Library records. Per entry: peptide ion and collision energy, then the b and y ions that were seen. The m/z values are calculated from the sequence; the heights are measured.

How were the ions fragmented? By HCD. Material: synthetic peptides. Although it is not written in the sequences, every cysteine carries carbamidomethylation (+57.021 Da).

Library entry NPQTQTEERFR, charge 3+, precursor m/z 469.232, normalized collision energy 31
Masse 175.119, Int. 5.0 (y1) / Masse 212.103, Int. 4.0 (b2) / Masse 239.648, Int. 4.0 (y3²⁺) / Masse 304.169, Int. 29.0 (y4²⁺)
Masse 322.187, Int. 3.0 (y2) / Masse 340.162, Int. 2.0 (b3) / Masse 368.690, Int. 7.0 (y5²⁺) / Masse 419.214, Int. 42.0 (y6²⁺)
Masse 478.288, Int. 2.0 (y3) / Masse 483.244, Int. 32.0 (y7²⁺) / Masse 533.767, Int. 100.0 (y8²⁺) / Masse 597.797, Int. 55.0 (y9²⁺)
Masse 607.331, Int. 2.0 (y4) / Masse 646.323, Int. 18.0 (y10²⁺)

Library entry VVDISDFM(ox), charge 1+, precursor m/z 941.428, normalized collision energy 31
Masse 166.053, Int. 64.0 (y1) / Masse 199.144, Int. 18.0 (b2) / Masse 313.122, Int. 72.0 (y2) / Masse 314.171, Int. 100.0 (b3)
Masse 427.255, Int. 12.0 (b4) / Masse 428.149, Int. 6.0 (y3) / Masse 514.287, Int. 9.0 (b5) / Masse 515.181, Int. 20.0 (y4)
Masse 629.314, Int. 7.0 (b6)

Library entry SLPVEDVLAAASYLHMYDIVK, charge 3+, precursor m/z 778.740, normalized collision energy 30
Masse 147.113, Int. 31.4 (y1) / Masse 201.123, Int. 31.4 (b2) / Masse 246.181, Int. 23.9 (y2) / Masse 298.176, Int. 11.9 (b3)
Masse 359.265, Int. 22.4 (y3) / Masse 453.231, Int. 16.4 (y7²⁺) / Masse 474.292, Int. 11.9 (y4) / Masse 509.773, Int. 6.0 (y8²⁺)
Masse 591.305, Int. 6.0 (y9²⁺) / Masse 634.821, Int. 14.9 (y10²⁺) / Masse 637.356, Int. 20.9 (y5) / Masse 670.339, Int. 19.4 (y11²⁺)
Masse 705.858, Int. 32.8 (y12²⁺) / Masse 741.376, Int. 56.7 (y13²⁺) / Masse 768.396, Int. 29.9 (y6) / Masse 797.919, Int. 59.7 (y14²⁺)
Masse 847.453, Int. 22.4 (y15²⁺) / Masse 904.966, Int. 32.8 (y16²⁺) / Masse 905.455, Int. 88.1 (y7) / Masse 969.487, Int. 100.0 (y17²⁺)
Masse 1018.539, Int. 29.9 (y8) / Masse 1019.022, Int. 28.4 (y18²⁺) / Masse 1067.548, Int. 34.3 (y19²⁺) / Masse 1181.602, Int. 16.4 (y9)
Masse 1268.634, Int. 38.8 (y10) / Masse 1339.672, Int. 37.3 (y11) / Masse 1410.709, Int. 29.9 (y12) / Masse 1481.746, Int. 26.9 (y13)
Masse 1594.830, Int. 11.9 (y14)

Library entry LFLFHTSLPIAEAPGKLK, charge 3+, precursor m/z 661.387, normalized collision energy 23
Masse 147.113, Int. 8.0 (y1) / Masse 260.197, Int. 6.0 (y2) / Masse 261.160, Int. 31.0 (b2) / Masse 271.687, Int. 5.0 (y5²⁺)
Masse 307.205, Int. 7.0 (y6²⁺) / Masse 371.727, Int. 6.0 (y7²⁺) / Masse 374.244, Int. 14.0 (b3) / Masse 407.245, Int. 29.0 (y8²⁺)
Masse 445.313, Int. 4.0 (y4) / Masse 480.271, Int. 9.0 (b8²⁺) / Masse 512.313, Int. 81.0 (y10²⁺) / Masse 521.312, Int. 2.0 (b4)
Masse 528.797, Int. 67.0 (b9²⁺) / Masse 542.366, Int. 100.0 (y5) / Masse 568.856, Int. 2.0 (y11²⁺) / Masse 585.340, Int. 17.0 (b10²⁺)
Masse 613.403, Int. 39.0 (y6) / Masse 620.858, Int. 27.0 (b11²⁺) / Masse 658.371, Int. 7.0 (b5) / Masse 662.895, Int. 18.0 (y13²⁺)
Masse 685.379, Int. 29.0 (b12²⁺) / Masse 720.898, Int. 10.0 (b13²⁺) / Masse 731.425, Int. 33.0 (y14²⁺) / Masse 742.446, Int. 50.0 (y7)
Masse 759.419, Int. 4.0 (b6) / Masse 804.959, Int. 34.0 (y15²⁺) / Masse 813.483, Int. 86.0 (y8) / Masse 846.451, Int. 11.0 (b7)
Masse 861.501, Int. 35.0 (y16²⁺) / Masse 918.525, Int. 4.0 (b17²⁺) / Masse 926.567, Int. 15.0 (y9) / Masse 935.035, Int. 5.0 (y17²⁺)
Masse 959.535, Int. 62.0 (b8) / Masse 1023.620, Int. 15.0 (y10) / Masse 1056.588, Int. 2.0 (b9) / Masse 1169.672, Int. 14.0 (b10)
Masse 1240.709, Int. 4.0 (b11) / Masse 1369.751, Int. 2.0 (b12) / Masse 1440.789, Int. 2.0 (b13)

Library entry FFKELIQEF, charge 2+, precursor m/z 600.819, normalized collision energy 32
Masse 166.086, Int. 100.0 (y1) / Masse 295.144, Int. 9.6 (b2) / Masse 389.729, Int. 2.1 (b6²⁺) / Masse 423.187, Int. 7.4 (y3)
Masse 423.239, Int. 7.4 (b3) / Masse 453.750, Int. 4.3 (y7²⁺) / Masse 552.282, Int. 31.9 (b4) / Masse 665.366, Int. 55.3 (b5)
Masse 778.450, Int. 39.4 (b6) / Masse 906.508, Int. 30.9 (b7) / Masse 1035.551, Int. 5.3 (b8) / Masse 1053.562, Int. 4.3 (y8)

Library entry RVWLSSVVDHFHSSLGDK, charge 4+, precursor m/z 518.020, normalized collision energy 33
Masse 147.113, Int. 23.0 (y1) / Masse 221.632, Int. 9.0 (b3²⁺) / Masse 256.177, Int. 15.0 (b2) / Masse 262.140, Int. 10.0 (y2)
Masse 319.161, Int. 23.0 (y3) / Masse 321.690, Int. 8.0 (b5²⁺) / Masse 414.535, Int. 5.0 (y11³⁺) / Masse 432.245, Int. 11.0 (y4)
Masse 442.256, Int. 100.0 (b3) / Masse 445.722, Int. 1.0 (y8²⁺) / Masse 447.558, Int. 2.0 (y12³⁺) / Masse 476.569, Int. 2.0 (y13³⁺)
Masse 514.251, Int. 54.0 (y9²⁺) / Masse 519.277, Int. 16.0 (y5) / Masse 555.340, Int. 71.0 (b4) / Masse 571.765, Int. 42.0 (y10²⁺)
Masse 590.317, Int. 2.0 (b10²⁺) / Masse 606.309, Int. 35.0 (y6) / Masse 621.299, Int. 78.0 (y11²⁺) / Masse 642.372, Int. 20.0 (b5)
Masse 663.851, Int. 1.0 (b11²⁺) / Masse 670.833, Int. 32.0 (y12²⁺) / Masse 714.349, Int. 41.0 (y13²⁺) / Masse 729.404, Int. 42.0 (b6)
Masse 743.368, Int. 38.0 (y7) / Masse 757.865, Int. 35.0 (y14²⁺) / Masse 828.473, Int. 10.0 (b7) / Masse 890.437, Int. 33.0 (y8)
Masse 1027.496, Int. 7.0 (y9) / Masse 1042.568, Int. 2.0 (b9) / Masse 1142.522, Int. 14.0 (y10) / Masse 1241.591, Int. 6.0 (y11)

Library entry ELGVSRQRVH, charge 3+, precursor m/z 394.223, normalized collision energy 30
Masse 156.077, Int. 5.0 (y1) / Masse 348.207, Int. 1.0 (y5²⁺) / Masse 391.723, Int. 23.0 (y6²⁺) / Masse 441.257, Int. 7.0 (y7²⁺)
Masse 469.768, Int. 100.0 (y8²⁺) / Masse 526.310, Int. 7.0 (y9²⁺) / Masse 539.305, Int. 2.0 (y4)

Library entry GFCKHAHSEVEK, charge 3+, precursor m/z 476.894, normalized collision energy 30
Masse 147.113, Int. 42.0 (y1) / Masse 205.097, Int. 18.0 (b2) / Masse 276.155, Int. 16.0 (y2) / Masse 315.644, Int. 6.0 (b5²⁺)
Masse 364.682, Int. 26.0 (y6²⁺) / Masse 365.128, Int. 16.0 (b3) / Masse 375.224, Int. 7.0 (y3) / Masse 400.201, Int. 12.0 (y7²⁺)
Masse 419.693, Int. 13.0 (b7²⁺) / Masse 463.208, Int. 6.0 (b8²⁺) / Masse 468.730, Int. 33.0 (y8²⁺) / Masse 504.266, Int. 4.0 (y4)
Masse 527.730, Int. 33.0 (b9²⁺) / Masse 532.778, Int. 23.0 (y9²⁺) / Masse 577.264, Int. 33.0 (b10²⁺) / Masse 591.298, Int. 38.0 (y5)
Masse 612.793, Int. 100.0 (y10²⁺) / Masse 641.785, Int. 26.0 (b11²⁺) / Masse 701.319, Int. 6.0 (b6) / Masse 728.357, Int. 23.0 (y6)
Masse 799.394, Int. 18.0 (y7) / Masse 936.453, Int. 22.0 (y8)

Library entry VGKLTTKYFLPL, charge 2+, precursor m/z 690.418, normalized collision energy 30
Masse 157.097, Int. 3.0 (b2) / Masse 229.155, Int. 100.0 (y2) / Masse 285.192, Int. 4.0 (b3) / Masse 342.239, Int. 5.0 (y3)
Masse 398.276, Int. 8.0 (b4) / Masse 499.324, Int. 3.0 (b5) / Masse 519.803, Int. 1.0 (b9²⁺) / Masse 576.345, Int. 3.0 (b10²⁺)
Masse 600.372, Int. 3.0 (b6) / Masse 612.374, Int. 1.0 (y10²⁺) / Masse 624.871, Int. 2.0 (b11²⁺) / Masse 728.466, Int. 4.0 (b7)
Masse 881.513, Int. 1.0 (y7) / Masse 891.530, Int. 3.0 (b8) / Masse 982.561, Int. 4.0 (y8) / Masse 1038.598, Int. 6.0 (b9)
Masse 1151.682, Int. 31.0 (b10)

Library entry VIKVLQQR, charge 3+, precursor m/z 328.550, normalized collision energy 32
Masse 175.119, Int. 76.0 (y1) / Masse 213.160, Int. 4.0 (b2) / Masse 303.178, Int. 16.0 (y2) / Masse 341.255, Int. 9.0 (b3)
Masse 386.245, Int. 12.0 (y6²⁺) / Masse 431.236, Int. 21.0 (y3) / Masse 544.320, Int. 69.0 (y4) / Masse 643.389, Int. 100.0 (y5)
Masse 771.484, Int. 13.0 (y6)